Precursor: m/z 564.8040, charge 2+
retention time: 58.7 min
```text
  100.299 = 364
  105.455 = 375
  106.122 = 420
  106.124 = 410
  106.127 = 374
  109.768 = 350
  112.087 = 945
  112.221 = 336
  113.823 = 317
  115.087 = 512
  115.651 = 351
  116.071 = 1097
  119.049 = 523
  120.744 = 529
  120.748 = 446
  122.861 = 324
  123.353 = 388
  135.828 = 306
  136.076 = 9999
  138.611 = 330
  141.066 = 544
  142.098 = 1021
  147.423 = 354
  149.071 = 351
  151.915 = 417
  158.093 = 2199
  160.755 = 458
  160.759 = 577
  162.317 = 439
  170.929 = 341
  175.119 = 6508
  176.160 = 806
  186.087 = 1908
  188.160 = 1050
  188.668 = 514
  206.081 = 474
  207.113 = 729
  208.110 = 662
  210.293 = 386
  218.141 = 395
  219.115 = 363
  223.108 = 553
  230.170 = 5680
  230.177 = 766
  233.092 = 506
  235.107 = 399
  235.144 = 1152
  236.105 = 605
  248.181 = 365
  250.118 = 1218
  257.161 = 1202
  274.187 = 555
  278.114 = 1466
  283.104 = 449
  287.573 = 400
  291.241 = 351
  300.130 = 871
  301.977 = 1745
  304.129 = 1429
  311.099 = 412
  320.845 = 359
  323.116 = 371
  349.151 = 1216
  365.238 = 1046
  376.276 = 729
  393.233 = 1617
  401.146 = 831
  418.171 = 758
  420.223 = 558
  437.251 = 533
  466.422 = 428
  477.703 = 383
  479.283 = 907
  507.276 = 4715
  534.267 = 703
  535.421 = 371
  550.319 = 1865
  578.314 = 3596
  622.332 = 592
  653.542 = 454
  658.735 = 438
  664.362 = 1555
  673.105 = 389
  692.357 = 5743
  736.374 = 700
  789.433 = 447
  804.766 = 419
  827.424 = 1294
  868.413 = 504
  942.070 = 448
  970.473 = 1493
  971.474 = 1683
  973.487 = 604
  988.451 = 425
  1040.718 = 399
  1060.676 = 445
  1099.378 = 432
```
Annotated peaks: {"175.119": "y_1", "274.187": "y_2", "437.251": "y_3", "622.332": "y_5", "736.374": "y_6", "393.233": "b_1", "507.276": "b_2", "578.314": "b_3", "692.357": "b_4", "158.093": "y_1-17", "257.161": "y_2-17", "420.223": "y_3-17", "534.267": "y_4-17", "365.238": "a_1", "479.283": "a_2", "550.319": "a_3", "664.362": "a_4", "186.087": "internal NA", "250.118": "internal NY-28", "278.114": "internal NY", "300.130": "internal NAN", "349.151": "internal ANY", "112.087": "immonium R-17", "136.076": "immonium Y", "230.170": "cleaved tag"}
Hits:
- [TMT6plex]-YNANYVR - confident
PTMs: a TMT 6/10/11-plex tag on the N-terminus; Elemental formula: C48[13C]4H78N13[15N]O14; Theoretical neutral mass: 1127.5926 Da; Precursor mass error: +0.7 ppm; Matched intensity: 59%; Cleavages seen: 6 of 6; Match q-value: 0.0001; Protein: Kinesin like protein 67a (Klp67A, P91945); Protein positions: 764-770; Species: Drosophila melanogaster; Order not fixed by the main ion series: none

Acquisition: Sample organism: Drosophila melanogaster. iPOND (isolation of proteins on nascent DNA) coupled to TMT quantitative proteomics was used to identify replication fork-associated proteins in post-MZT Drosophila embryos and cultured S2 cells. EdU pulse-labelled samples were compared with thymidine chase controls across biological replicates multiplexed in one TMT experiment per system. Protease: trypsin. The fragments were produced by HCD.